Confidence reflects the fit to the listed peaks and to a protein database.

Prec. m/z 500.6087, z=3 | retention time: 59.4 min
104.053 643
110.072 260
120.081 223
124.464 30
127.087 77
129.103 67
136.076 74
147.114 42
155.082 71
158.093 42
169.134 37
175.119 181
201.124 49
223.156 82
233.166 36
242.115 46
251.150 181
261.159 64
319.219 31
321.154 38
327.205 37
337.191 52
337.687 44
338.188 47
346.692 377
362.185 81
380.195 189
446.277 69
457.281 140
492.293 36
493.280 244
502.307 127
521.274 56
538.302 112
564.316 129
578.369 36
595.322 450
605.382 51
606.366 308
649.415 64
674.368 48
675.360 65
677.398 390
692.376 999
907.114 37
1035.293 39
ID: HLELLAMPGSLYR (99%)
PTMs: none
Chemical formula: C68H110N18O18S
Monoisotopic mass: 1498.7966 Da
Mass error: +5.1 ppm
Share of listed intensity explained: 79%
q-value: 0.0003
Protein: Iron-sulfur clusters transporter ATM1, mitochondrial (ATM1, P40416)
Organism: Saccharomyces cerevisiae
Measured neutral mass: 1498.804 Da
Fragment assignments: 104.053 [Imm-M] | 110.072 [Imm-H] | 127.087 [int. PG-CO] | 136.076 [Imm-Y] | 155.082 [int. PG] | 158.093 [y1-NH3] | 175.119 [y1] | 201.124 [int. SL] | 223.156 [a2] | 242.115 [int. PGS] | 251.150 [b2] | 321.154 [y2-NH3] | 337.687 [y6-H2O 2+] | 338.188 [y2] | 346.692 [y6 2+] | 362.185 [b3-H2O] | 380.195 [b3] | 493.280 [b4] | 521.274 [y4-NH3] | 538.302 [y4] | 578.369 [a5] | 595.322 [y5] | 606.366 [b5] | 674.368 [y6-H2O] | 677.398 [b6] | 692.376 [y6]

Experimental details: The biological material was derived from Saccharomyces cerevisiae. Sample details: material: mitochondria; genotype: wild type; method: Orbitrap Exploris 480, DDA positive mode. enzyme=trypsin. Fragmented using HCD.